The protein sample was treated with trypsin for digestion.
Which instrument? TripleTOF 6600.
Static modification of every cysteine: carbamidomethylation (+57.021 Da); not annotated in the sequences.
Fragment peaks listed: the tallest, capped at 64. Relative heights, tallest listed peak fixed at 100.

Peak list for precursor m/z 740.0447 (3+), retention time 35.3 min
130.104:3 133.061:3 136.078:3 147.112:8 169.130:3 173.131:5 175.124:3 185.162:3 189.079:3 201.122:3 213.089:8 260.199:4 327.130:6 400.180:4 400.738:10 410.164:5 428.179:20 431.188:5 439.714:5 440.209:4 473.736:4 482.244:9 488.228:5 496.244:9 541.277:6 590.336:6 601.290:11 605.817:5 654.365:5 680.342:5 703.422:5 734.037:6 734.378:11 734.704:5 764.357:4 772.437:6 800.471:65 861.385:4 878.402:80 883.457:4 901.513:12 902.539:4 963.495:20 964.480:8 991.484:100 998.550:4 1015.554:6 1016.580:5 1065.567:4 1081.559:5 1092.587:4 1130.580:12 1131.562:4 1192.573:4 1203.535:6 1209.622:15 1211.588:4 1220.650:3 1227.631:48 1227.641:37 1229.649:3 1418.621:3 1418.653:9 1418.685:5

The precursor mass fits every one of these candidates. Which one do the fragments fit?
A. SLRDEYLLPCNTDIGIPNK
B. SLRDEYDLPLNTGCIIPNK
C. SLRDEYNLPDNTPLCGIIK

Choice C (SLRDEYNLPDNTPLCGIIK). Matches (b and y ions) = 5 for A, 4 for B and 17 for C.

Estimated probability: 99%
Peak identities:
- 147.112: y1
- 260.199: y2
- 590.336: y5
- 703.422: y6
- 800.471: y7
- 400.738: y7^2+
- 901.513: y8
- 1015.554: y9
- 1130.580: y10
- 1227.641: y11
- 201.122: b2
- 601.290: b5
- 764.357: b6
- 878.402: b7
- 991.484: b8
- 496.244: b8^2+
- 1418.653: b12
- 998.550: y9-NH3
- 1209.622: y11-H2O
- 605.817: y11-NH3^2+
- 861.385: b7-NH3
- 431.188: b7-NH3^2+
- 173.131: a2
- 963.495: a8
- 734.037: precursor-H2O^3+
- 734.378: precursor-NH3^3+
- 213.089: int(PD)
- 327.130: int(PDN)
- 428.179: int(PDNT)
- 541.277: int(PLCGI)
- 654.365: int(PLCGII)
- 136.078: immonium Y